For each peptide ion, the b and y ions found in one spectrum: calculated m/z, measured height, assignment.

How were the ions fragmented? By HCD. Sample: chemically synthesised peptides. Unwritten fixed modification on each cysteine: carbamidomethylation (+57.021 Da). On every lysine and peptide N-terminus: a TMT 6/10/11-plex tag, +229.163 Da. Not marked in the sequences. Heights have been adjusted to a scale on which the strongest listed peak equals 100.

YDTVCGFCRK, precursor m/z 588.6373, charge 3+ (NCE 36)
266.692(6) y2++
376.276(82) y1
393.234(17) b1
448.752(13) y5++
508.260(74) b2
528.768(12) y6++
578.302(17) y7++
609.308(77) b3
628.826(100) y8++
686.339(45) y9++
694.818(6) b9++
708.377(57) b4
868.407(19) b5
896.497(9) y5
925.429(41) b6
1056.528(12) y6
1072.497(10) b7
1155.596(5) y7
1232.528(5) b8

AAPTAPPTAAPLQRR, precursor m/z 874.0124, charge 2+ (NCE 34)
175.119(69) y1
301.207(100) b1
331.220(3) y2
372.244(96) b2
459.279(1) y3
469.297(5) b3
505.299(4) y9++
553.825(15) y10++
570.345(38) b4
589.344(3) y11++
641.382(49) b5
669.415(5) y5
688.394(12) y13++
723.912(5) y14++
738.435(5) b6
740.453(3) y6
786.957(6) b14++
811.490(3) y7
835.488(6) b7
912.537(1) y8
936.535(3) b8
1007.572(7) b9
1009.590(7) y9
1078.609(10) b10
1106.643(27) y10
1175.662(4) b11
1177.680(4) y11
1278.728(2) y12
1375.781(14) y13
1416.805(4) b13
1446.818(5) y14
1572.906(13) b14

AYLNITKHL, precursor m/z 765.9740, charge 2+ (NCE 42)
269.161(37) y2
301.207(94) b1
464.271(83) b2
577.355(49) b3
626.419(29) y3
631.897(25) b7++
691.398(100) b4
700.427(13) b8++
727.466(34) y4
804.482(42) b5
840.550(14) y5
905.529(23) b6
954.593(14) y6

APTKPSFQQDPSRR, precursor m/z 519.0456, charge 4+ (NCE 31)
175.119(5) y1
258.156(100) y4++
301.207(5) b1
428.786(16) b4++
515.305(7) y4
520.829(5) b6++
591.658(6) y13+++
594.363(6) b7++
609.305(2) y10++
630.332(1) y5
633.688(4) b13+++
658.392(5) b8++
722.422(1) b9++
779.935(46) b10++